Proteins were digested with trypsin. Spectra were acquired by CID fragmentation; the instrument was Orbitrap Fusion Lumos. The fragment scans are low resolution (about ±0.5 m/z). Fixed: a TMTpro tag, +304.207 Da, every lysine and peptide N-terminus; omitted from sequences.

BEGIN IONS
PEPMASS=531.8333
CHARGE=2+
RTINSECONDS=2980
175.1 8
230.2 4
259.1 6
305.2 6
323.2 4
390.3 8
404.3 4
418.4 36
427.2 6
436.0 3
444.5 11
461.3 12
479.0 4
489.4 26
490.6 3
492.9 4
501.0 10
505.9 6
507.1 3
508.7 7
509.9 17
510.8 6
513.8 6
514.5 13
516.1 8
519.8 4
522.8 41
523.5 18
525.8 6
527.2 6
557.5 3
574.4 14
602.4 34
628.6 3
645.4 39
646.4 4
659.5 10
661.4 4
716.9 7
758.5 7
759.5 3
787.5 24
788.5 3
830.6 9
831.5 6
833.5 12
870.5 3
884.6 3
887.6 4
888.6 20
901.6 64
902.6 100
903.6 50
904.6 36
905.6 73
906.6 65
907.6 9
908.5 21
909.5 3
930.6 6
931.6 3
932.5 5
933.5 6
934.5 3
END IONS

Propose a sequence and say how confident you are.
LAIGQTR, probability 98%

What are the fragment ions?
175.1 (y1), 259.1 (y2-NH3), 323.2 (y6++), 390.3 (a1), 404.3 (y3), 418.4 (b1), 461.3 (y4), 489.4 (b2), 522.8 (parent-H2O++), 574.4 (y5), 602.4 (b3), 645.4 (y6), 646.4 (y6 13C), 659.5 (b4), 787.5 (b5), 788.5 (b5 13C), 870.5 (b6-H2O), 888.6 (b6)